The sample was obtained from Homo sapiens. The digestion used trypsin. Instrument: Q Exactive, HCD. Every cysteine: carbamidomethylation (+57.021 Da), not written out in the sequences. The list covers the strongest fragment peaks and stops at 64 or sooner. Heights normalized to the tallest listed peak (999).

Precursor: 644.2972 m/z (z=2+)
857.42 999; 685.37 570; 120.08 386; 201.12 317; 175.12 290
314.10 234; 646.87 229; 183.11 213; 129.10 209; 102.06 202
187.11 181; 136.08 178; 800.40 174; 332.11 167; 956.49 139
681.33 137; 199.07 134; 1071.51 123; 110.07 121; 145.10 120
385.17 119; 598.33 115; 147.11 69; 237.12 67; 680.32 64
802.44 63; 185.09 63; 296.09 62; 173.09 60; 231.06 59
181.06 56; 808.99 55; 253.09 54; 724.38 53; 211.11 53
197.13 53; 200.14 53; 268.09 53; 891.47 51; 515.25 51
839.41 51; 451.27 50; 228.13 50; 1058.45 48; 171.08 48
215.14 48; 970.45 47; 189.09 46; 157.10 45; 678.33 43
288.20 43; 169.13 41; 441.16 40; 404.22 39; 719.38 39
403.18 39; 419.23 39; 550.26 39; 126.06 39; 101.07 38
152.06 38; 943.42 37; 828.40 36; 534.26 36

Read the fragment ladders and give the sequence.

The precursor ion (m/z 644.2972, charge 2+) has a neutral mass of 1286.580 Da.

For the y series, read from the C-terminus and start from water plus a proton (19.018):
y1 175.12: +156.10 = R
y2 288.20: +113.08 = L/I
y3 451.27: +163.07 = Y
y4 598.33: +147.06 = F
y5 685.37: +87.04 = S
y6 800.40: +115.03 = D
y7 857.42: +57.02 = G
y8 956.49: +99.07 = V
y9 1071.51: +115.02 = D
Subtracting the last y ion from MH+: 216.08 = perhaps D + T, or E + S (order unknown)

So far the sequence reads [216.08 Da]DVGDSFYLR, with masses in place of the unread parts. Read L as L or I.

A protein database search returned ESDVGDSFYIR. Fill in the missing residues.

216.08 Da is ES, whose residues add up to 216.075.
Whole peptide: calculated 1286.578 Da, measured 1286.580.

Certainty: 0.99
Identified fragments: y1 at 175.12, y2 at 288.20, y3 at 451.27, y4 at 598.33, y5 at 685.37, y6 at 800.40, y7 at 857.42, y8 at 956.49, y9 at 1071.51, b3 at 332.11, y7-H2O at 839.41, b2-H2O at 199.07, b3-H2O at 314.10, a1 at 102.06, a2 at 189.09, int. VG-CO at 129.10, int. VG at 157.10, imm F at 120.08, imm Y at 136.08